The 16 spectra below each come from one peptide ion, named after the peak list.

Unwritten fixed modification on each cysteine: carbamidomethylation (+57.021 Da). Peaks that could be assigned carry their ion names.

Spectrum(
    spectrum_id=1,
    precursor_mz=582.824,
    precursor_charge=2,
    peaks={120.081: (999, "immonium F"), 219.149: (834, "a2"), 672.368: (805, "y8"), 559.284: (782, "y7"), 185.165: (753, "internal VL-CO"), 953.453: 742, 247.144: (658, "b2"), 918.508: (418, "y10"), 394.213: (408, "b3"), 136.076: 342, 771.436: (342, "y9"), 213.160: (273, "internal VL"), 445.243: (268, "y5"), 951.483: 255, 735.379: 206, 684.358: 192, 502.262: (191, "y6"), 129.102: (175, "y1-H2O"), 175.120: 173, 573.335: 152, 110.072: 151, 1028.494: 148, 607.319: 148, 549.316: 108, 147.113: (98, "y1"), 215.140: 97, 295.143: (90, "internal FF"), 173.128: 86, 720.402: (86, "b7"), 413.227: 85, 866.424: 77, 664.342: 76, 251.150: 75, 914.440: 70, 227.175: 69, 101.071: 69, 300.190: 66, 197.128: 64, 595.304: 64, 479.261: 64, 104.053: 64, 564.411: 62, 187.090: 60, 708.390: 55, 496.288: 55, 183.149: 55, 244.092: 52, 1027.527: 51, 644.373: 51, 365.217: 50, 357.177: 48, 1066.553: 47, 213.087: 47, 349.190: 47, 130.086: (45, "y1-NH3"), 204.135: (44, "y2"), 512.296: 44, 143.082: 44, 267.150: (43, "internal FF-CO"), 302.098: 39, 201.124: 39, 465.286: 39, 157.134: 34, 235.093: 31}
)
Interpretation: VFFVLGGPGSGK - very high

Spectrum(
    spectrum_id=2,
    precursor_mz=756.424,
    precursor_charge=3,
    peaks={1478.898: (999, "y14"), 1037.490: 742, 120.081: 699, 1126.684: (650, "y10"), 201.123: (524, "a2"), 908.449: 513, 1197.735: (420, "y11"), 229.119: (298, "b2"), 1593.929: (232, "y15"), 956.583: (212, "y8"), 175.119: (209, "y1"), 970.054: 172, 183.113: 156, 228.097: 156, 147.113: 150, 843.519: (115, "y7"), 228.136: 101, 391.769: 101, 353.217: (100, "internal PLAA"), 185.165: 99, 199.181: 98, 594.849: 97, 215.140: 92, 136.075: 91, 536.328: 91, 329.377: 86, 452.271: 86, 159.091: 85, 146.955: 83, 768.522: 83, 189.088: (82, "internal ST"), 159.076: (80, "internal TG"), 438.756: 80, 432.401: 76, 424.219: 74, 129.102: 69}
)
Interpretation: LDTGSTVDPLAAGILDNVLVKR - high

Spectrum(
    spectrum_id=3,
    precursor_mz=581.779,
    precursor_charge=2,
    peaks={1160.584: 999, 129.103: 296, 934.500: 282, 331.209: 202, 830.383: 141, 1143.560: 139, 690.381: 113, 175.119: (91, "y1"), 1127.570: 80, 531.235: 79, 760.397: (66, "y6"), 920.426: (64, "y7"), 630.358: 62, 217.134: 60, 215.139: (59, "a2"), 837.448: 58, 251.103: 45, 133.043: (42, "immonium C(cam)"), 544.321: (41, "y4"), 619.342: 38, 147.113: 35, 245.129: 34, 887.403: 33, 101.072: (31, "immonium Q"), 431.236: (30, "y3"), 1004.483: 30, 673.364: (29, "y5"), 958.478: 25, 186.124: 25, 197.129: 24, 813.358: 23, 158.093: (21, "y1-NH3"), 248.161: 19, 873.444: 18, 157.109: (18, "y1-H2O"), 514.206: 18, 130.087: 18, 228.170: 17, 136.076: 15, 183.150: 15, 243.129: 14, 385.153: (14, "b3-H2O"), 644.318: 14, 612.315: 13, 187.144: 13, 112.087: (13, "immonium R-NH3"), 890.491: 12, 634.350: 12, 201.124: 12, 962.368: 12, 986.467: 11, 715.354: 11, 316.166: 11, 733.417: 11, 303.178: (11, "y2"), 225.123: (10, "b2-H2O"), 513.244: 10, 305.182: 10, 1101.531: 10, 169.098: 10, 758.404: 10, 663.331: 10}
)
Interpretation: EICSEIQQR - high

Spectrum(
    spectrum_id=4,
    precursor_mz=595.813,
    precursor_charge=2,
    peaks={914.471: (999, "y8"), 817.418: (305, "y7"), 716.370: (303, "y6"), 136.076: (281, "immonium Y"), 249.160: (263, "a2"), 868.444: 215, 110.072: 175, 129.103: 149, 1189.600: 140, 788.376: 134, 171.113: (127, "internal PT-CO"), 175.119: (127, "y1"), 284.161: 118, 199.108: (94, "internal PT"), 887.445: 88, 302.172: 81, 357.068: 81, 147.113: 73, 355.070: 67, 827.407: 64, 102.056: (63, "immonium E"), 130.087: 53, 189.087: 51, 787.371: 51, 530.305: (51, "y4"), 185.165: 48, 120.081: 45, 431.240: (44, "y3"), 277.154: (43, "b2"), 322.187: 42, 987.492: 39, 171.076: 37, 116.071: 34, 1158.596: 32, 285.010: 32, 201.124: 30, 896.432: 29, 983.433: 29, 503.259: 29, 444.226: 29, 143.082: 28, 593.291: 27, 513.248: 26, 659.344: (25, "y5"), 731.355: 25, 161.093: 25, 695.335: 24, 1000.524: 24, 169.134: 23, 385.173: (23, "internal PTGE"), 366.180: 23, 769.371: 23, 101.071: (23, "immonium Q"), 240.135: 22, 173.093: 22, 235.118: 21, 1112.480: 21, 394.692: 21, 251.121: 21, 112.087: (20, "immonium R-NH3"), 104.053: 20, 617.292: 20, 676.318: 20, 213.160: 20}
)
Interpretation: YIPTGEVQQR - very high

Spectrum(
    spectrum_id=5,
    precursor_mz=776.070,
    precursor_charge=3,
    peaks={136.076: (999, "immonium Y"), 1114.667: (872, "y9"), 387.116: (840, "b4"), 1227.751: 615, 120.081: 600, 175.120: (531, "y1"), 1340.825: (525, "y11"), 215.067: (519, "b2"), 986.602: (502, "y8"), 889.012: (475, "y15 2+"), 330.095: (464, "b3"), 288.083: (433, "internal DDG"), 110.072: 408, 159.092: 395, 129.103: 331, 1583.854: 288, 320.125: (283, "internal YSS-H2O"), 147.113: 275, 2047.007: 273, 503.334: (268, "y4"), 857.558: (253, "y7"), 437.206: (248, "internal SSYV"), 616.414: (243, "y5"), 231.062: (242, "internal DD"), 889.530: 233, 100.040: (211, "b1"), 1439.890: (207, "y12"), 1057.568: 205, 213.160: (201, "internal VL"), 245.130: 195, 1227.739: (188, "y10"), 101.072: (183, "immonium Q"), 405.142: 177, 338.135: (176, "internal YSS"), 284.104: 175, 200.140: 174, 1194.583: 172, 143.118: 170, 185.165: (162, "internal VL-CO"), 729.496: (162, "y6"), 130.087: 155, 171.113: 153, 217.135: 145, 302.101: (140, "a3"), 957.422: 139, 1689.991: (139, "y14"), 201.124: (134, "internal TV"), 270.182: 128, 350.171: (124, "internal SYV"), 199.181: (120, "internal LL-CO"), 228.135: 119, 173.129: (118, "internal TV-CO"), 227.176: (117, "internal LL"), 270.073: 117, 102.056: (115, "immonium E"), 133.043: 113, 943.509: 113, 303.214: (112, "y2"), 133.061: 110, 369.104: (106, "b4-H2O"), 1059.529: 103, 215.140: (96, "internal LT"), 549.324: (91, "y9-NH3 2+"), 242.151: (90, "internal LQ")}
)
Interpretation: [+42.0106]-GDDGYSSYVLLQEQILTVKR - very high

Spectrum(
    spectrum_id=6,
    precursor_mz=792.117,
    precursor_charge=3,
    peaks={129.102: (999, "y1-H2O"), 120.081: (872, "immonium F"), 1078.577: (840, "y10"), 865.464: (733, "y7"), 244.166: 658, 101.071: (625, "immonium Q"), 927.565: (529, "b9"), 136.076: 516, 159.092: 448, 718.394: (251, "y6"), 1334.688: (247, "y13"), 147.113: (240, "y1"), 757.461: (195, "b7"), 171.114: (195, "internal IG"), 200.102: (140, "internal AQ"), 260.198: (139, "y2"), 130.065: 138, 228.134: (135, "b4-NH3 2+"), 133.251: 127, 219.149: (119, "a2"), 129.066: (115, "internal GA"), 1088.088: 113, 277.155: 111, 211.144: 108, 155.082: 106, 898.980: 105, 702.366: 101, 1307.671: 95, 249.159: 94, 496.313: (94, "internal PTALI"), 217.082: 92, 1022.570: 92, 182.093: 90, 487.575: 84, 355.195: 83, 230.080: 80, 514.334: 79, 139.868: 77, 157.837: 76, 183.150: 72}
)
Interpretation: FVKPTALIGLGAQGGVFTEDILK - high

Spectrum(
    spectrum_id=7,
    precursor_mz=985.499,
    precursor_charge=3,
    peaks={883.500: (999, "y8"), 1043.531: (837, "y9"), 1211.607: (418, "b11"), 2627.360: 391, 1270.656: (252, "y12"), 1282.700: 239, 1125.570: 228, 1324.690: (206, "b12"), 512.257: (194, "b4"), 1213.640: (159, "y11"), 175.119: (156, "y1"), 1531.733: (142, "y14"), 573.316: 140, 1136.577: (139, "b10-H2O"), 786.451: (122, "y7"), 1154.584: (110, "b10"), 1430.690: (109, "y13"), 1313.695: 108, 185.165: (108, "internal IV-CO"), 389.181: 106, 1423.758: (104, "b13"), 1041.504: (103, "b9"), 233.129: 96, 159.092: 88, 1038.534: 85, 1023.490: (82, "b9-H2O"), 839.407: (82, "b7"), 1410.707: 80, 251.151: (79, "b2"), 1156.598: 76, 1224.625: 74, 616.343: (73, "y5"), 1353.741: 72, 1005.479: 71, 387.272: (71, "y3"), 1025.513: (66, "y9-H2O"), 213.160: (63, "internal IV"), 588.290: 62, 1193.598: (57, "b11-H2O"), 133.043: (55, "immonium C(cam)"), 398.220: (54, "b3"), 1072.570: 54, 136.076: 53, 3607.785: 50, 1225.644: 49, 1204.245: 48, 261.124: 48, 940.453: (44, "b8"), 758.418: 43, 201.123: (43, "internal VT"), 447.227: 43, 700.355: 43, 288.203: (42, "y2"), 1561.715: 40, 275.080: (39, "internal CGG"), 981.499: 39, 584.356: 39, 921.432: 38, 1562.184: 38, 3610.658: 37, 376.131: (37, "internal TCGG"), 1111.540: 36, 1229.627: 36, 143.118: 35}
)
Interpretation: IHFNPTETTIGIVTCGGICPGLNDVIR - very high

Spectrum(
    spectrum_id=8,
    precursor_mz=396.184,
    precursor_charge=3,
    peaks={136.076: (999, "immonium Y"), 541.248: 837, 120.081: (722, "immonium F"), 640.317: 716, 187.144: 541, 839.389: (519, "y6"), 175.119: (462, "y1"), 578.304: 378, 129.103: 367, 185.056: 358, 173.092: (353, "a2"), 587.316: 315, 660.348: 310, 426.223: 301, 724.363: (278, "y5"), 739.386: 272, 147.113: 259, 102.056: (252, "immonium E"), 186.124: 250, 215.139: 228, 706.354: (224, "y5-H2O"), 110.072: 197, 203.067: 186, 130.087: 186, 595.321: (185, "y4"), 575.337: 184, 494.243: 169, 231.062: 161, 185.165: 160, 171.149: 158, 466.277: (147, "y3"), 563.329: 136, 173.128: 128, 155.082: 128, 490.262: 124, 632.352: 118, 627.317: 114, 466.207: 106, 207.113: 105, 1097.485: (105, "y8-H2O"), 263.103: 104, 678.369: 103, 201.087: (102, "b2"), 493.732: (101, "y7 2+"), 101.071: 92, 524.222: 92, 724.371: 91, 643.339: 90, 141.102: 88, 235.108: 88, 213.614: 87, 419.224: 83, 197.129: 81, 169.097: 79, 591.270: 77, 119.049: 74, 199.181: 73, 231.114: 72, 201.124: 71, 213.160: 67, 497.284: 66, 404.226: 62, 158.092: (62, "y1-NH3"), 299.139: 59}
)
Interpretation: AEFDEEYKR - very high

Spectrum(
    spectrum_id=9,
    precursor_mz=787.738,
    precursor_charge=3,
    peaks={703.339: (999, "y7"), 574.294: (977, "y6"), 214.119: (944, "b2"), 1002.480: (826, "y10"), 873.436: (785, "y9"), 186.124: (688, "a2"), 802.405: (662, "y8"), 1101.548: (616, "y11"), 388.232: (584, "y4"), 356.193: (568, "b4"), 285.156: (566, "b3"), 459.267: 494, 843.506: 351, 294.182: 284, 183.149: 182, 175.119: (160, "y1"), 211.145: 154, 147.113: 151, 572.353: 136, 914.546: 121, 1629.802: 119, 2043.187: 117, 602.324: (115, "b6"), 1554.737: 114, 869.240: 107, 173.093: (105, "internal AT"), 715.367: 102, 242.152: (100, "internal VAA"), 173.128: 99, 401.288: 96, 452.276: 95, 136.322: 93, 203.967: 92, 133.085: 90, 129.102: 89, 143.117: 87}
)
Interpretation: NVAAVFAAAATSSVVEAVEGEGGVR - very high

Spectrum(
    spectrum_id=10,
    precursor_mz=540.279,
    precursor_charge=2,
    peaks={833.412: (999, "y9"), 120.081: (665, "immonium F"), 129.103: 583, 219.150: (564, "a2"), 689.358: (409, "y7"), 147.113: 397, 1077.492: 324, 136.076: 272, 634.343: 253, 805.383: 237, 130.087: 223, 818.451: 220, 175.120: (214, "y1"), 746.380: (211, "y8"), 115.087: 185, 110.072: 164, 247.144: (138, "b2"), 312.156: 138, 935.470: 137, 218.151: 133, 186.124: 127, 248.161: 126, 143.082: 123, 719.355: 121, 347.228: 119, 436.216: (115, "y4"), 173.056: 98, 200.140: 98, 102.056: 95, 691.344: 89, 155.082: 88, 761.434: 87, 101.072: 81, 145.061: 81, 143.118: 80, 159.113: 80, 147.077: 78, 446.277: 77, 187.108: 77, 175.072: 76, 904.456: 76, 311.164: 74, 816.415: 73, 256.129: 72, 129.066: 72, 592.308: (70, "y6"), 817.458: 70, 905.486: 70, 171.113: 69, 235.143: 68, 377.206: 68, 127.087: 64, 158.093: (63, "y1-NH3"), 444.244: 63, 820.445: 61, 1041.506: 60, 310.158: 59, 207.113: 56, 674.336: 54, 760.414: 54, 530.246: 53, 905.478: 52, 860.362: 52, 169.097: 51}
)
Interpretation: FVSGPGVSSSR - very high

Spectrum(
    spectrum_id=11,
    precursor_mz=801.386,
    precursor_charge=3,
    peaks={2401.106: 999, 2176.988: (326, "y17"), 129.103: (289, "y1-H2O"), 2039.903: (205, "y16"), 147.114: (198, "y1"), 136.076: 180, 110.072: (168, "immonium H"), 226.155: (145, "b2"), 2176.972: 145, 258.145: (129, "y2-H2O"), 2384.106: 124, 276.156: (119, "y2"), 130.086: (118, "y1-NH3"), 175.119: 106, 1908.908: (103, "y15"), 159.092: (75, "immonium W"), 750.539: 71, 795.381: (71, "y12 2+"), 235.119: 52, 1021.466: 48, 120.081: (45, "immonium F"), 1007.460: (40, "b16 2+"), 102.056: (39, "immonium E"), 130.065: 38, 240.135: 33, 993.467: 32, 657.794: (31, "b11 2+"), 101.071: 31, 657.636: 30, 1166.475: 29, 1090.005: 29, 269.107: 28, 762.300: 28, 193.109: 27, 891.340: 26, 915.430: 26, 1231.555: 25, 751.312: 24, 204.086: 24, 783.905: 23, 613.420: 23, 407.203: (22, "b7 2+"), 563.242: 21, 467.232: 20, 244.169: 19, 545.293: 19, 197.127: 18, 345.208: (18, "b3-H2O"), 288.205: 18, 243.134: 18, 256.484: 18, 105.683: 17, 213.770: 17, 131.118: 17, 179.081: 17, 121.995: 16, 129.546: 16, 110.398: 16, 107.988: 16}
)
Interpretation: KPHMFTAENEEEREVWIEK - high

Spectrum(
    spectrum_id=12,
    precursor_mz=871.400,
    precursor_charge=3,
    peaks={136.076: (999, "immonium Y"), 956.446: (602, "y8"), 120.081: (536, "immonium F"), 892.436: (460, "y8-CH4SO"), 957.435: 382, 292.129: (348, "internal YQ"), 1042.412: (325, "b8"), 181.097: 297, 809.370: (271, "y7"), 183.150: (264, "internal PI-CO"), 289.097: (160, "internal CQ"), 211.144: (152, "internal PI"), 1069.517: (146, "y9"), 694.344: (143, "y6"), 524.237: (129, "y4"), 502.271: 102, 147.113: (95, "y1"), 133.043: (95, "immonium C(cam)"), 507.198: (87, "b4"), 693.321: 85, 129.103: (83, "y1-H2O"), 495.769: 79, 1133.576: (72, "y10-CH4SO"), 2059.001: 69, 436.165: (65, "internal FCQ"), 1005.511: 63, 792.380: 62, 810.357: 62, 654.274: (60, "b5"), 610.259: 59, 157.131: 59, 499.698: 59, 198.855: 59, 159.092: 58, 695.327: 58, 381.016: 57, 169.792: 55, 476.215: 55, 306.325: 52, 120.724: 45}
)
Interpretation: AFCQFCLDPIYQIFDAVM[+15.9949]TEK - high

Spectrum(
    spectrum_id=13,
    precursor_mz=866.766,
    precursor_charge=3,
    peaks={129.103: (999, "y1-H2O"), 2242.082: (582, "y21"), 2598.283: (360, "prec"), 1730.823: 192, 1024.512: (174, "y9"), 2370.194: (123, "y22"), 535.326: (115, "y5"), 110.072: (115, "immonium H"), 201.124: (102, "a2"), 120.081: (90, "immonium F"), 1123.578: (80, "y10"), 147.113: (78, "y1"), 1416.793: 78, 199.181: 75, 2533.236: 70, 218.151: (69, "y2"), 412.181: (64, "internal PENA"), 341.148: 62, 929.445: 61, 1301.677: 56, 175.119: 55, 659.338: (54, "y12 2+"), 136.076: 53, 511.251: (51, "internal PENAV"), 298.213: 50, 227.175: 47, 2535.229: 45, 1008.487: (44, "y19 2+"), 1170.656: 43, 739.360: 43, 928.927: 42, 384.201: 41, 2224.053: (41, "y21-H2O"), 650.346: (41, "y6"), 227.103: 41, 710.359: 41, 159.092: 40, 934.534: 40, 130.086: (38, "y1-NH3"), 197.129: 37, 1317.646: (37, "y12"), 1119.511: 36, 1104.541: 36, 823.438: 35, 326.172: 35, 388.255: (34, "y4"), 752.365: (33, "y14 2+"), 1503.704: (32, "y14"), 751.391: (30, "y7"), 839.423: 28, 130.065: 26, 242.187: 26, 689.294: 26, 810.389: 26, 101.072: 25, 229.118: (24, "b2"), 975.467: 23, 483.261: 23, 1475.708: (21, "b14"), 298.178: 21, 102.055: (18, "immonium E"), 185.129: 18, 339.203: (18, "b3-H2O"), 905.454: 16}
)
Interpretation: DLKPENAVLDADGHVCLTDFGLAK - very high

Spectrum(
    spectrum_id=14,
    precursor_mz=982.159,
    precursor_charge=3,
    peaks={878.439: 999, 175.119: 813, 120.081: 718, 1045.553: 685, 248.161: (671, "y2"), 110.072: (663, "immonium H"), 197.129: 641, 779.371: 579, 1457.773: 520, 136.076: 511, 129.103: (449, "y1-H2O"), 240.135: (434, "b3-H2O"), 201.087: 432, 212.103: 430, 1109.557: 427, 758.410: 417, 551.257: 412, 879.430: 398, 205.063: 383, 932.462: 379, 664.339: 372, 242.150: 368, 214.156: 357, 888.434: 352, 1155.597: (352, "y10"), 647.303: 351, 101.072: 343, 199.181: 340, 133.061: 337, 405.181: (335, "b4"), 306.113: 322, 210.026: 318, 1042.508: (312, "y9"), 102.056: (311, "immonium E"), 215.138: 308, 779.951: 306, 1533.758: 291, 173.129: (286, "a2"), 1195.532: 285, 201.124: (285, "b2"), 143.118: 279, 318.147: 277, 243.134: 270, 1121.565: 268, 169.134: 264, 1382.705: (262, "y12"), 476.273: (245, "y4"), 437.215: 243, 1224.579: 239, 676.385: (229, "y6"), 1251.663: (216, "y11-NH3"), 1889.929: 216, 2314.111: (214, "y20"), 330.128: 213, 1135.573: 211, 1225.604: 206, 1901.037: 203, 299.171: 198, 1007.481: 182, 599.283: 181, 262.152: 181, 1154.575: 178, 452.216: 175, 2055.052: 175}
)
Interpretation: VTGM[+15.9949]LLEMDNSEILNLLDNHSLLDTK - high

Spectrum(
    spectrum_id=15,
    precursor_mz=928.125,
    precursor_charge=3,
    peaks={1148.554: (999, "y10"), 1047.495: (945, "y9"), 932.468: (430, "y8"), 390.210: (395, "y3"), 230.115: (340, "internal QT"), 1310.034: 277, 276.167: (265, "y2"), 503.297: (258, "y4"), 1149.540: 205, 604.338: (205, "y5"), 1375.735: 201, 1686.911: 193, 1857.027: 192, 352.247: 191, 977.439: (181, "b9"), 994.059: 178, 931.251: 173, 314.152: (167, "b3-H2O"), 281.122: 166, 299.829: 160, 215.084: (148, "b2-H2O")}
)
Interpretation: MTVEGSMLQTTLTQLTDAEQTLNTR - high

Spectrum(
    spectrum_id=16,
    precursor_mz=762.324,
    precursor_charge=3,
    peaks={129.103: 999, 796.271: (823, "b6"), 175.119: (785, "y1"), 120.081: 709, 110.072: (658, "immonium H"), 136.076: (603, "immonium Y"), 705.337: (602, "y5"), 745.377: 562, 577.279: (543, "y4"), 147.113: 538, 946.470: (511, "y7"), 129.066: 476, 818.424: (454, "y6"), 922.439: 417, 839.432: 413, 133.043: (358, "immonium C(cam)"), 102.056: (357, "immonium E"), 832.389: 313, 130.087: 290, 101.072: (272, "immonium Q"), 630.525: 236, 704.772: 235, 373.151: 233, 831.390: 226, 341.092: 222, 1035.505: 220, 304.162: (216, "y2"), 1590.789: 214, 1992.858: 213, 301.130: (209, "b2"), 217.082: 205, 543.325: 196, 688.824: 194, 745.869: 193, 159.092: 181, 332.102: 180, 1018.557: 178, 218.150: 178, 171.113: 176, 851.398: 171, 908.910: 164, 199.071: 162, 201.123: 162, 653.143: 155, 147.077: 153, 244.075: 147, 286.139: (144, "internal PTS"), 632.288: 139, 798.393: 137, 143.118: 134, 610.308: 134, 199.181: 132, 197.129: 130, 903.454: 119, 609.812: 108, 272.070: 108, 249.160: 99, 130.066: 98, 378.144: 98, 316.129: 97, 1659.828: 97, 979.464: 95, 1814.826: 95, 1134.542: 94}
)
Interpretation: HYYGCDPTSEEQLQCLER - high

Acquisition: The sample was obtained from Trypanosoma brucei. Protease: trypsin. Mass spectrometer: Q Exactive. Fragments with a clear isotope pattern were recalculated as singly charged ions.